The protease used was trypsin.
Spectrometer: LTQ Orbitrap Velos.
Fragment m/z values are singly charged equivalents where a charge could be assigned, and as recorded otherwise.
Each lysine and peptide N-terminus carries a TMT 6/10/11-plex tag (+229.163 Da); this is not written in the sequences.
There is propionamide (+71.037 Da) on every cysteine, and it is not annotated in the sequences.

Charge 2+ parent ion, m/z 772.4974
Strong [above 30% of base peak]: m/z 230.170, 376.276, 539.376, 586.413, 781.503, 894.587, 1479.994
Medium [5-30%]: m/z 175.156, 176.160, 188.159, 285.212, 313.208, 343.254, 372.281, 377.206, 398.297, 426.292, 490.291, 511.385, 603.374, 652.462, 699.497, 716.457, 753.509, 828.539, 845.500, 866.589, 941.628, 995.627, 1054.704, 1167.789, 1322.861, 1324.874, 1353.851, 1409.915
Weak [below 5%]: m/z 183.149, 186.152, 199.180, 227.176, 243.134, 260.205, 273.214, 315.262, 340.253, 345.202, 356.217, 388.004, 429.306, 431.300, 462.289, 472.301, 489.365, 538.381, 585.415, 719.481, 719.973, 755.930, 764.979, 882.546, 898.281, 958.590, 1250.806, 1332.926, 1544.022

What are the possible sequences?
M[+15.9949]LLLELPIK (secure, 99%)

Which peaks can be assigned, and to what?
230.170: cleaved tag
356.217: internal LLE
376.276: y1
377.206: b1
426.292: b2-CH4SO
462.289: a2
489.365: y2
490.291: b2
539.376: b3-CH4SO
586.413: y3
603.374: b3
652.462: b4-CH4SO
699.497: y4
716.457: b4
781.503: b5-CH4SO
828.539: y5
845.500: b5
894.587: b6-CH4SO
941.628: y6
958.590: b6
1054.704: y7
1167.789: y8

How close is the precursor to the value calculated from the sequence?
The theoretical m/z is 772.4985, which gives an error of -1.4 ppm.

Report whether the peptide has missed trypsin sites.
None present.

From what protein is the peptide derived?
Gap junction gamma-3 protein (Gjc3, Q921C1), residues 1 to 9.

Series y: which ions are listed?
y1, y2, y3, y4, y5, y6, y7 and y8.